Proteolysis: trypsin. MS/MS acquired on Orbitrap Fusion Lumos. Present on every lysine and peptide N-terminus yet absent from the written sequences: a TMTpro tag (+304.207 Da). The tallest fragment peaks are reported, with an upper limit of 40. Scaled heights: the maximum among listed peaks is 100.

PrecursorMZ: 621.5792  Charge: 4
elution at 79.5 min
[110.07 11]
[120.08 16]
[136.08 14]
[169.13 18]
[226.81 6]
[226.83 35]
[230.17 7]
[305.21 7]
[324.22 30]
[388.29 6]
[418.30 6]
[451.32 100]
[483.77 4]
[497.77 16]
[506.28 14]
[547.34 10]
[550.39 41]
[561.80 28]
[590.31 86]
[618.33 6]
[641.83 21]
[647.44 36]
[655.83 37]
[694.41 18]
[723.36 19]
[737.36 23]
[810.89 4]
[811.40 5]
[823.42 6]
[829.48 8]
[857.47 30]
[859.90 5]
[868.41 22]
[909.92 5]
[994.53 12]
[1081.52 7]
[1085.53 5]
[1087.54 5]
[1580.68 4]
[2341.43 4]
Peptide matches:
1. LEFYHQGMYFDTPVK (prob. 99%)
Modifications: only the fixed ones
Molecular formula: C105[13C]14H173N21[15N]4O30S
Precursor error: +1.0 ppm
Matched intensity: 78%
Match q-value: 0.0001
Neutral mass: 2482.288 Da
Peak labels: 110.07 = immonium H; 120.08 = immonium F; 136.08 = immonium Y; 305.21 = cleaved tag; 324.22 = y3++; 418.30 = b1; 451.32 = y1; 497.77 = b5++; 547.34 = b2; 550.39 = y2; 561.80 = b6++; 590.31 = b7++; 647.44 = y3; 655.83 = b8++; 694.41 = b3; 737.36 = b9++; 810.89 = b10++; 811.40 = b10++ M+1; 829.48 = a4; 857.47 = b4; 859.90 = b11-NH3++; 868.41 = b11++; 909.92 = b12-H2O++; 994.53 = b5